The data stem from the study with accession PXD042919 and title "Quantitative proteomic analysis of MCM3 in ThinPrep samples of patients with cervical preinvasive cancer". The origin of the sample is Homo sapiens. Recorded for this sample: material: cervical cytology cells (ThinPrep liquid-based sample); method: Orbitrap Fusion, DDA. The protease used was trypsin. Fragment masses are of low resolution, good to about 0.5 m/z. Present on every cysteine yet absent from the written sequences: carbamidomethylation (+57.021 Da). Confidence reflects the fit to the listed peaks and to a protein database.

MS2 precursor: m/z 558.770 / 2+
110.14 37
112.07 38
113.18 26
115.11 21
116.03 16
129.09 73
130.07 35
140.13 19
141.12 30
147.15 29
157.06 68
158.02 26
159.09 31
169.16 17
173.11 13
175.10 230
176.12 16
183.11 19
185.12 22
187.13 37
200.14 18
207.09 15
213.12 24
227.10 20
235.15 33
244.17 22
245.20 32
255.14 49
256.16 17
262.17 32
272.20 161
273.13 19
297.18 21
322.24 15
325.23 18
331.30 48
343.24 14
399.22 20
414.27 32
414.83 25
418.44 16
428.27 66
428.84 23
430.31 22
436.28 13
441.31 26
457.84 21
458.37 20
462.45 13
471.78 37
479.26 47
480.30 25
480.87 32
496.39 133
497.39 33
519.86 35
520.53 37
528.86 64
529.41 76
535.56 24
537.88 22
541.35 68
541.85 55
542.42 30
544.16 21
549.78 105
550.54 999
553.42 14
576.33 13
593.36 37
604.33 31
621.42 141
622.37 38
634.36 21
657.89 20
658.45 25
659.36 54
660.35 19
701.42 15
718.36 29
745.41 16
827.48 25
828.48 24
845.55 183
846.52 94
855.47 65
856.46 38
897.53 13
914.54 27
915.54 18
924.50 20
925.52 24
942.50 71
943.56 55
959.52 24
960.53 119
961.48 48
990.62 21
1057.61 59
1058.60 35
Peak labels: 175.10 = y1, 845.55 = y6, 272.20 = b2, 621.42 = b4, 496.39 = y4, 960.53 = y7, 549.78 = precursor-H2O++, 846.52 = y6 13C, 129.09 = a1, 855.47 = b6, 659.36 = y5, 255.14 = b2-NH3, 961.48 = y7 13C, 856.46 = b6 13C, 622.37 = b4 13C, 110.14 = immonium H, 593.36 = a4, 497.39 = y4 13C, 245.20 = y2-NH3, 262.17 = y2, 604.33 = b4-NH3, 159.09 = immonium W, 718.36 = b5, 914.54 = a7, 441.31 = b3-NH3, 925.52 = b7-NH3, 430.31 = a3, 660.35 = y5 13C
Putative IDs:
1) RDWYPHSR, probability 0.99
Modifications: none; Chemical formula: C50H69N17O13; Theoretical neutral mass: 1115.5261 Da; Intensity explained: 39%; From protein: Heat shock protein beta-1 (HSPB1, P04792); Residues: 20-27; Taxon: Homo sapiens; Precursor neutral mass: 1115.525 Da; Termini: one end was not made by the enzyme; Residues the ladder does not order: none